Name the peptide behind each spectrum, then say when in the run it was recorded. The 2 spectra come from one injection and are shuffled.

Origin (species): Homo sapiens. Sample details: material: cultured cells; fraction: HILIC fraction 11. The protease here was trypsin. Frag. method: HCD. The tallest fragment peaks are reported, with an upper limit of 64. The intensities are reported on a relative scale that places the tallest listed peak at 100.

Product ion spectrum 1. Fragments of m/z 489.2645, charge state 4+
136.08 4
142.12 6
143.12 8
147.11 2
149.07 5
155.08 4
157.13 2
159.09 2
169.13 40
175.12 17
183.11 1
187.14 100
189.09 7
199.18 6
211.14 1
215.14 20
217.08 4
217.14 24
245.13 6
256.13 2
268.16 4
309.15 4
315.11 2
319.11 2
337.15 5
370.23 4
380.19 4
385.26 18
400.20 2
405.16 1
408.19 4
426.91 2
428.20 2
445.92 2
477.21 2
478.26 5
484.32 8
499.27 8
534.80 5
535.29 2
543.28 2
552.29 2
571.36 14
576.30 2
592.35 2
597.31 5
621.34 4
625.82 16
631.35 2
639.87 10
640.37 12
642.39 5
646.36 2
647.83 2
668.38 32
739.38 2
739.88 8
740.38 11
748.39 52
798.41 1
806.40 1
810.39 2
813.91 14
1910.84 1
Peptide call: TILMC[+57.0215]GPLIKEETHRR
Estimated confidence: very high
Peak labels: 187.14 -> a2+, 748.39 -> y12++, 668.38 -> y11++, 217.14 -> LM-CO internal, 215.14 -> b2+, 175.12 -> y1+, 813.91 -> y13++, 640.37 -> y10++ iso1, 740.38 -> y12-NH3++ iso1, 639.87 -> y10++, 499.27 -> y12+++, 739.88 -> y12-NH3++, 245.13 -> LM internal, 478.26 -> y7++, 534.80 -> y8++, 268.16 -> GPL internal, 155.08 -> GP internal, 739.38 -> y12-H2O++, 426.91 -> y10+++, 631.35 -> y10-NH3++, 315.11 -> C[+57.0215]GP internal, 810.39 -> y6-NH3+, 428.20 -> C[+57.0215]GPL internal, 445.92 -> y11+++, 405.16 -> LMC[+57.0215] internal, 211.14 -> PL internal
RT: 61.4 min

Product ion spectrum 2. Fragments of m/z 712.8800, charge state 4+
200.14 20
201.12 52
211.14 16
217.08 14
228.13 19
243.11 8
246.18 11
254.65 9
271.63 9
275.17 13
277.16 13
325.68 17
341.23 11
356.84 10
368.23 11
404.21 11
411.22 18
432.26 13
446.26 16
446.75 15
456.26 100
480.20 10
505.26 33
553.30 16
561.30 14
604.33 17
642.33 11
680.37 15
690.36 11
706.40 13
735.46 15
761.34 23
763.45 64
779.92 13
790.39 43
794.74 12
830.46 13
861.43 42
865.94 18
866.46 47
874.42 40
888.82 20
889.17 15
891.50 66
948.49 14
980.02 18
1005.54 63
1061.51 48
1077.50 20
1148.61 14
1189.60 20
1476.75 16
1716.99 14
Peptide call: DALRPPLQNINSVQLKELEEEWVK
Estimated confidence: high
Peak labels: 456.26 -> b4+, 891.50 -> b8+, 763.45 -> b7+, 1005.54 -> b9+, 1061.51 -> y8+, 200.14 -> NI-CO internal, 1189.60 -> y9+, 228.13 -> NI internal, 865.94 -> y14++, 325.68 -> b6++, 553.30 -> b5+, 446.26 -> b8++, 211.14 -> PL internal, 680.37 -> PLQNIN internal, 1148.61 -> y19++, 561.30 -> y4+, 277.16 -> b5++, 830.46 -> b15++, 432.26 -> y3+, 690.36 -> y5+, 246.18 -> y2+
RT: 109.1 min